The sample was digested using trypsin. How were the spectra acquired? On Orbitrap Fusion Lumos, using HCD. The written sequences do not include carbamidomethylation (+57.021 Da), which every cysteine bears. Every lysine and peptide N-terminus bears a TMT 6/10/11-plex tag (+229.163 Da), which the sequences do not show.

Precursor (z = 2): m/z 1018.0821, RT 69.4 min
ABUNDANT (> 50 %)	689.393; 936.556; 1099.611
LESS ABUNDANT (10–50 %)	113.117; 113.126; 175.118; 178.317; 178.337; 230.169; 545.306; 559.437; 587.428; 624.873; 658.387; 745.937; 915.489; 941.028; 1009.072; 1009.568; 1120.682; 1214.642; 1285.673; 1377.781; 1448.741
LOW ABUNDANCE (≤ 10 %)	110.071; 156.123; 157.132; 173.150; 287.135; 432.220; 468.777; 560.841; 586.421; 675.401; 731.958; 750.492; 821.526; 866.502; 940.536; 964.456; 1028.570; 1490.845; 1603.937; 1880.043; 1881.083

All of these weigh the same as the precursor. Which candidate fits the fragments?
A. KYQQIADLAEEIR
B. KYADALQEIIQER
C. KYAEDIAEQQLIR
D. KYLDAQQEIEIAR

Candidate B, KYADALQEIIQER.

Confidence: secure, 99%
Interpreted peaks:
- y1, 175.118
- y3, 432.220
- y4, 545.306
- y5, 658.387
- y7, 915.489
- y8, 1028.570
- y9, 1099.611
- y10, 1214.642
- y11, 1285.673
- y12, 1448.741
- b1, 587.428
- b2, 750.492
- b3, 821.526
- b4, 936.556
- b6, 1120.682
- b6²⁺, 560.841
- b7²⁺, 624.873
- b8, 1377.781
- b8²⁺, 689.393
- b9, 1490.845
- b9²⁺, 745.937
- b10, 1603.937
- b11²⁺, 866.502
- y2-NH3, 287.135
- a1, 559.437
- parent-H2O²⁺, 1009.072
- parent-NH3²⁺, 1009.568
- cleaved tag, 230.169